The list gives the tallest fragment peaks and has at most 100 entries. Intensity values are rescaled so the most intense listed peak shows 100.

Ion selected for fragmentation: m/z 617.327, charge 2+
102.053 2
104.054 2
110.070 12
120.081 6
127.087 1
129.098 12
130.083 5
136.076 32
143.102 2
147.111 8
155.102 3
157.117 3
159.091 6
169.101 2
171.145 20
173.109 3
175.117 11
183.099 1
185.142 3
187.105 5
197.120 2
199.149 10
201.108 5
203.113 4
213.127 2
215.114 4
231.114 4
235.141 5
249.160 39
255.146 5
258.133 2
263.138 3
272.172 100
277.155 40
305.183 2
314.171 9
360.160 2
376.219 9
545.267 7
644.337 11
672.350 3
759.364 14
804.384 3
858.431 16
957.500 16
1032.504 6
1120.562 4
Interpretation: IYVVDVGTDPR
Conf.: confident, 99%
PTMs: none
Monoisotopic mass: 1232.6401 Da
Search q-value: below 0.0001
Measured neutral mass: 1232.639 Da
Order taken from the database: G7-D9
What each peak is:
136.076,immonium Y
175.117,y1
249.160,a2
255.146,y2-NH3
263.138,internal-YV
272.172,y2
277.155,b2
314.171,internal-VVD
376.219,b3
545.267,y5
644.337,y6
759.364,y7
858.431,y8
957.500,y9
1120.562,y10

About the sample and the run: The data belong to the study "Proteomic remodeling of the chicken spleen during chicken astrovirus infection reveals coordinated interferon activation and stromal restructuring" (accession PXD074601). Sample source (organism): Gallus gallus. The study asks how chicken astrovirus infection, linked to white chick syndrome, changes the spleen proteome. Twenty-one-day-old specific-pathogen-free White Leghorn chickens were orally infected with the virus or given PBS, and spleens taken 4 days later were compared by label-free quantitative proteomics and integrated with earlier RNA-seq data. The sample: strain: specific-pathogen-free White Leghorn; material: spleen; time: 4 days post-infection. The enzyme used for digestion was trypsin. The spectra were recorded on Q Exactive.